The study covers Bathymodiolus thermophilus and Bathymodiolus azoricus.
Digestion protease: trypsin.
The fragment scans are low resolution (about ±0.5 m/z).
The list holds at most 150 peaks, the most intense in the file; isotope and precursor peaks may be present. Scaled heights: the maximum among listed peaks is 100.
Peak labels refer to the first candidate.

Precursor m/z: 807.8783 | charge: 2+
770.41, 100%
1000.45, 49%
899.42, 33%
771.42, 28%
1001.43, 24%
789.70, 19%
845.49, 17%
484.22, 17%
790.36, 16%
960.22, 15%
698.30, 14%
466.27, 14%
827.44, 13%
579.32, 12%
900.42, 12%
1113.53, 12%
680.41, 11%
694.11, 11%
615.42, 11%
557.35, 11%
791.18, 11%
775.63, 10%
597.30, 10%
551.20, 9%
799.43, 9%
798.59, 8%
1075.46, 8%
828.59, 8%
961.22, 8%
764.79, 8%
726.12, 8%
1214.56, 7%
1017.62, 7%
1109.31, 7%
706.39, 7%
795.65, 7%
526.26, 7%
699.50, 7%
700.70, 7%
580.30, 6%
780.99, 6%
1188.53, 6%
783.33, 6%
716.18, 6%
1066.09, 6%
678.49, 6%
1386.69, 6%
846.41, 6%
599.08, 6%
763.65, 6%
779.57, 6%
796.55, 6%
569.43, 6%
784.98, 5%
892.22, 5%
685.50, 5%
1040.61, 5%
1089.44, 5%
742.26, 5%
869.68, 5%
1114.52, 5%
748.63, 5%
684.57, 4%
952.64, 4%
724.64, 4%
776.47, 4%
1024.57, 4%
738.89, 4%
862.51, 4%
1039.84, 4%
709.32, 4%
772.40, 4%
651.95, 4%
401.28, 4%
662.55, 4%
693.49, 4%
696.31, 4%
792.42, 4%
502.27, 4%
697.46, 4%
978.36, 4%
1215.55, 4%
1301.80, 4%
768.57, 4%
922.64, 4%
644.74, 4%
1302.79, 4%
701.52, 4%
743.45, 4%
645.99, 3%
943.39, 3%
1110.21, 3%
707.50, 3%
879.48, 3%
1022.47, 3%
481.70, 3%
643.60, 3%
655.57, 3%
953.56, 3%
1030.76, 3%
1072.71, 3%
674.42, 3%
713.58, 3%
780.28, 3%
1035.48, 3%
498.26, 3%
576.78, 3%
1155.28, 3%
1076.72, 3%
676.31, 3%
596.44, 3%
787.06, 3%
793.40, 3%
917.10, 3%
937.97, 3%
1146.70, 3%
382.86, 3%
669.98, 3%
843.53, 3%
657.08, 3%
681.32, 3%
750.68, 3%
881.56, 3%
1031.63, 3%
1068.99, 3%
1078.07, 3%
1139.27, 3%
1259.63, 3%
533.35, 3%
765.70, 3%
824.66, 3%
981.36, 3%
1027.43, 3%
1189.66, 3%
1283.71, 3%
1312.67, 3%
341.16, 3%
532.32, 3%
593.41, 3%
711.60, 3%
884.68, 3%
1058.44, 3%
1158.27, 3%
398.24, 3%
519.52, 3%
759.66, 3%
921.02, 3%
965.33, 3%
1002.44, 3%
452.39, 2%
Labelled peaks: 526.26 [y_4], 770.41 [y_6 +PM(ox)], 899.42 [y_7 +E], 1000.45 [y_8 +T], 1113.53 [y_9 +L], 557.35 [y_9^2], 1386.69 [y_12 +GDT], 694.11 [y_12^2], 401.28 [b_4], 502.27 [b_5 +T], 615.42 [b_6 +L], 845.49 [b_8 +TE], 1089.44 [b_10 +PM(ox)], 484.22 [b_5-H2O], 597.30 [b_6-H2O], 698.30 [b_7-H2O], 827.44 [b_8-H2O], 771.42 [y_6 M+1], 828.59 [b_8-H2O M+1], 846.41 [b_8 M+1], 900.42 [y_7 M+1], 1001.43 [y_8 M+1], 1114.52 [y_9 M+1]
Candidates:
- EVGDTLTEPM(ox)FFGR: near certain, 99%
Modifications: oxidation on M10
Chemical formula: C71H107N17O24S
Backbone bonds with an ion: 7 of 13
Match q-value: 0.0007